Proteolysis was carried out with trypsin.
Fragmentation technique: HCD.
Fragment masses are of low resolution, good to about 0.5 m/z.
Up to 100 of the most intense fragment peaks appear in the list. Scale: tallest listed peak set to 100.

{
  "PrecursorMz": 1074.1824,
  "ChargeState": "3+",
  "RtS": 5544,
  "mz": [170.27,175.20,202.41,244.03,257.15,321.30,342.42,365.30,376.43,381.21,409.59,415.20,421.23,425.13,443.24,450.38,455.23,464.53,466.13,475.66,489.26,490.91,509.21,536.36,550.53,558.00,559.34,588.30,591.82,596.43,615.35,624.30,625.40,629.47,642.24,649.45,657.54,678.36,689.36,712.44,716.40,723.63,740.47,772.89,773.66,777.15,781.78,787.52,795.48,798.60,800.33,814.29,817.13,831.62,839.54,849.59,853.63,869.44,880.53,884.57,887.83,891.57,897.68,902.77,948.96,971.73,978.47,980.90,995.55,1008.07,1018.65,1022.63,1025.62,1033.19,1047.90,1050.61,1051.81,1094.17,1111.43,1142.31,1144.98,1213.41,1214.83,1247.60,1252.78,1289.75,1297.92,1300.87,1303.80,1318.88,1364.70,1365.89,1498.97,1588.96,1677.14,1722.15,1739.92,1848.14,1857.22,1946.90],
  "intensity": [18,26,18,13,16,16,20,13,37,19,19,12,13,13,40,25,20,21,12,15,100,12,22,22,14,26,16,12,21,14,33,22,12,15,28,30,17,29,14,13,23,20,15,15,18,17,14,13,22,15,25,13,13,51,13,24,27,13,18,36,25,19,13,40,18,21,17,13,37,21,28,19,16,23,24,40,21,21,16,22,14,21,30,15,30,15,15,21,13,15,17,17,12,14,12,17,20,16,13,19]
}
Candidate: LDEHFPLVVFQTGSGTQSNM(ox)NANEVISNR
Certainty: 0.99
Competing matches: none
PTMs: oxidation on M20
Calculated mass: 3219.5255 Da
Mass error: -0.0 ppm
Backbone bonds with an ion: 11 of 28
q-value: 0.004
Protein match: Fumarate hydratase class II (fumC, Q9RR70)
Taxon: Deinococcus radiodurans
Ion assignments:
* 175.20 = y(1)
* 376.43 = y(3)
* 489.26 = y(4)
* 588.30 = y(5)
* 831.62 = y(7)
* 902.77 = y(8)
* 1364.70 = y(12)
* 869.44 = y(16)++
* 642.24 = b(5)
* 1050.61 = b(9)
* 1252.78 = b(23)++
* 884.57 = y(8)-H2O
* 624.30 = b(5)-H2O
* 777.15 = b(14)-H2O++
* 1094.17 = b(20)-H2O++
* 1365.89 = y(12) isotope